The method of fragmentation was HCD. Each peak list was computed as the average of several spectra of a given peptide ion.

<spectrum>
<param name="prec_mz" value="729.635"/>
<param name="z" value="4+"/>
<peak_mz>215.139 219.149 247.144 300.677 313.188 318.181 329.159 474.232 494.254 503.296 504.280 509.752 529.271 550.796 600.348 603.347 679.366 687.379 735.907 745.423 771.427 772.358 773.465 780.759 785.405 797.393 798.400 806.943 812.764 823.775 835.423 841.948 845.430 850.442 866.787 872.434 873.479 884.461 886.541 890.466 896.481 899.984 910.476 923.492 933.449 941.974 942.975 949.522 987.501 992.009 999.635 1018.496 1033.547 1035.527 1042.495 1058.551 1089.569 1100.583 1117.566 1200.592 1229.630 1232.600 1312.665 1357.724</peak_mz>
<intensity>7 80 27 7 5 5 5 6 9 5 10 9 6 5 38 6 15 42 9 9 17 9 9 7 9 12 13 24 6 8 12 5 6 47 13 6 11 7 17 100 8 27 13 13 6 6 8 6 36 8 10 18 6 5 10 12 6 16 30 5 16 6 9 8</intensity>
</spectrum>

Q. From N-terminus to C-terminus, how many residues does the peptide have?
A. It has 26 residues.

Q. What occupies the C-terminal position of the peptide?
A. Arginine (R).

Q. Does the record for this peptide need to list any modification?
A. No, nothing to report.

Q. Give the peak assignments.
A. 890.466 -> y(24)+++, 219.149 -> a(2)+, 850.442 -> y(8)+, 687.379 -> y(7)+, 600.348 -> y(6)+, 987.501 -> y(9)+, 1117.566 -> b(10)+, 247.144 -> b(2)+, 899.984 -> y(16)++, 806.943 -> y(15)++, 1018.496 -> b(9)+, 771.427 -> y(14)++, 1100.583 -> y(10)+, 1229.630 -> y(11)+, 679.366 -> y(12)++, 866.787 -> y(23)+++, 923.492 -> y(25)+++, 509.752 -> b(9)++, 735.907 -> y(13)++, 494.254 -> y(9)++, 1357.724 -> y(12)+, 823.775 -> y(22)+++, 300.677 -> y(6)++, 780.759 -> y(21)+++, 1089.569 -> a(10)+, 949.522 -> y(17)++, 1033.547 -> b(18)++, 474.232 -> b(8)++, 503.296 -> y(5)+, 318.181 -> b(3)+, 329.159 -> internal WAA, 550.796 -> y(10)++

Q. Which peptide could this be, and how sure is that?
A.
1. FVAEETRNAVWAAIKELHYSPSAVAR (99%)

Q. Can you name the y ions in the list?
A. y5, y6, y7, y8, y9, y10, y11, y12, y13, y14, y15, y16, y17, y21, y22, y23, y24 and y25.